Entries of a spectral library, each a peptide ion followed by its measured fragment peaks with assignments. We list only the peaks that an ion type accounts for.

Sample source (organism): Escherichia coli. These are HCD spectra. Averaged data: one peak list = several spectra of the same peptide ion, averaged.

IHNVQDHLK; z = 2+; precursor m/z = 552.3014
> m=110.07 h=977 "imm. H"
> m=129.10 h=385 "y1-H2O"
> m=130.09 h=121 "y1-NH3"
> m=147.11 h=265 "y1"
> m=223.15 h=243 "a2"
> m=251.15 h=997 "b2"
> m=260.20 h=156 "y2"
> m=365.19 h=192 "b3"
> m=397.26 h=207 "y3"
> m=486.75 h=134 "y8-H2O^2+"
> m=495.76 h=999 "y8^2+"
> m=640.34 h=128 "y5"
> m=707.35 h=306 "b6"
> m=739.41 h=176 "y6"
> m=836.42 h=107 "y7-NH3"
> m=844.40 h=129 "b7"
> m=853.45 h=825 "y7"
Certainty: firm

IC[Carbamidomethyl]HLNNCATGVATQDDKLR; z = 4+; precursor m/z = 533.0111
> m=101.07 h=175 "imm. Q"
> m=110.07 h=999 "imm. H"
> m=129.10 h=986 "internal-GV-CO"
> m=133.04 h=116 "imm. C(cam)"
> m=145.10 h=141 "internal-AT-CO"
> m=155.08 h=129 "internal-AT-H2O"
> m=157.10 h=248 "internal-GV"
> m=159.08 h=218 "internal-TG"
> m=173.09 h=130 "internal-AT"
> m=175.12 h=498 "y1"
> m=223.16 h=103 "internal-HL-CO"
> m=251.15 h=142 "internal-HL"
> m=258.15 h=172 "internal-TGV"
> m=288.20 h=139 "y2"
> m=298.10 h=206 "internal-C[Carbamidomethyl]H"
> m=379.20 h=128 "y6-NH3^2+"
> m=411.18 h=317 "b3"
> m=416.30 h=503 "y3"
> m=438.23 h=165 "y7^2+"
> m=473.75 h=185 "y8^2+"
> m=531.33 h=397 "y4"
> m=646.35 h=444 "y5"
> m=757.39 h=160 "y6-NH3"
> m=774.41 h=395 "y6"
> m=875.46 h=509 "y7"
> m=946.50 h=681 "y8"
Certainty: firm

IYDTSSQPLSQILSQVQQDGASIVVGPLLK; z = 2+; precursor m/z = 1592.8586
> m=260.20 h=132 "y2"
> m=268.17 h=104 "internal-GPL"
> m=470.33 h=262 "y4"
> m=527.36 h=999 "y5"
> m=539.32 h=225 "internal-PLSQI"
> m=626.43 h=500 "y6"
> m=652.40 h=176 "internal-PLSQIL"
> m=725.49 h=487 "y7"
> m=777.34 h=136 "b7-H2O"
> m=795.35 h=231 "b7"
> m=838.58 h=100 "y8"
> m=925.61 h=211 "y9"
> m=1005.50 h=144 "b9"
> m=1053.67 h=387 "y11"
> m=1168.70 h=223 "y12"
> m=1220.58 h=110 "b11"
> m=1279.72 h=144 "y13-NH3"
> m=1296.76 h=181 "y13"
> m=1407.79 h=190 "y14-NH3"
> m=1424.81 h=374 "y14"
> m=1523.88 h=326 "y15"
> m=1651.93 h=186 "y16"
> m=1738.98 h=545 "y17"
> m=1852.08 h=419 "y18"
> m=1853.05 h=445 "y18 13C"
> m=1965.15 h=184 "y19"
> m=2180.22 h=222 "y21"
> m=2390.36 h=306 "y23"
Certainty: firm

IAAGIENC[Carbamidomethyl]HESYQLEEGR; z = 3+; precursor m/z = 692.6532
> m=136.08 h=328 "imm. Y"
> m=157.13 h=901 "a2"
> m=175.12 h=999 "y1"
> m=185.13 h=878 "b2"
> m=232.14 h=327 "y2"
> m=361.18 h=353 "y3"
> m=603.31 h=377 "y5"
> m=731.36 h=278 "y6"
> m=825.84 h=324 "y13^2+"
> m=910.90 h=518 "y15^2+"
> m=946.42 h=512 "y16^2+"
> m=981.47 h=641 "y8"
> m=1110.51 h=394 "y9"
Certainty: firm

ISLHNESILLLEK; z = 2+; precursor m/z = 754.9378
> m=110.07 h=999 "imm. H"
> m=129.10 h=895 "y1-H2O"
> m=130.09 h=388 "y1-NH3"
> m=147.11 h=727 "y1"
> m=258.14 h=657 "y2-H2O"
> m=276.16 h=550 "y2"
> m=389.24 h=471 "y3"
> m=598.34 h=527 "y10^2+"
> m=894.47 h=298 "b8"
> m=1007.55 h=414 "b9"
> m=1058.61 h=542 "y9"
> m=1120.63 h=354 "b10"
Certainty: firm